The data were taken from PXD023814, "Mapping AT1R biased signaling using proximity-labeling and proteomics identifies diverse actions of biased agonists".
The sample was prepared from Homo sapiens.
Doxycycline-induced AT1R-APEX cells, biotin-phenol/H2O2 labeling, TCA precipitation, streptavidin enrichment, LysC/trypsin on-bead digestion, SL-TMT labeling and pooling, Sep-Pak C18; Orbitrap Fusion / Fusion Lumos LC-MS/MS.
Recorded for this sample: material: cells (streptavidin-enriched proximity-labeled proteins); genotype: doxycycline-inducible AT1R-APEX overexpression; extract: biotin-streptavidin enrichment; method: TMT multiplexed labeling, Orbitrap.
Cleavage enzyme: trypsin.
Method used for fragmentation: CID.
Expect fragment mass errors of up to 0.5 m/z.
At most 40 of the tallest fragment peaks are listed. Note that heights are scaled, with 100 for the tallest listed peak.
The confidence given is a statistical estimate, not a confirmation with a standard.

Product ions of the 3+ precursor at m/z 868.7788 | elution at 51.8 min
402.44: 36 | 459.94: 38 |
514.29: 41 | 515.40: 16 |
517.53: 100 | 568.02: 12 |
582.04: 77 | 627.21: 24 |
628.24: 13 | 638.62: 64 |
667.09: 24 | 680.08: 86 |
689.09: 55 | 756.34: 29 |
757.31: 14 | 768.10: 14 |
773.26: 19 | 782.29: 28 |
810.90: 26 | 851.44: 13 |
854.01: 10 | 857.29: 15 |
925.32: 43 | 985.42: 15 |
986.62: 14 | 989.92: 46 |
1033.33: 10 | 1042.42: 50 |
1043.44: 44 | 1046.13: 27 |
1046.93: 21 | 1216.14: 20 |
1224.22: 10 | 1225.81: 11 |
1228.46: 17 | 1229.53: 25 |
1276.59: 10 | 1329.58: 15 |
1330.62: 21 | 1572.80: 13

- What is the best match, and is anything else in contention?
  [TMT6plex]-K[TMT6plex]TDDDEITWGNDELPIER
ID confidence: 99%
Close rivals: none

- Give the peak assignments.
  [(402.44, "b3++"), (459.94, "b4++"), (514.29, "y4"), (515.40, "y4 13C"), (517.53, "b5++"), (582.04, "b6++"), (627.21, "y5"), (628.24, "y5 13C"), (638.62, "b7++"), (689.09, "b8++"), (756.34, "y6"), (757.31, "y6 13C"), (773.26, "b9-H2O++ or b9-NH3++"), (782.29, "b9++"), (810.90, "b10++"), (925.32, "b12++"), (985.42, "y8"), (989.92, "b13++"), (1033.33, "b5"), (1042.42, "y9"), (1046.13, "b14++"), (1228.46, "y10"), (1329.58, "y11")]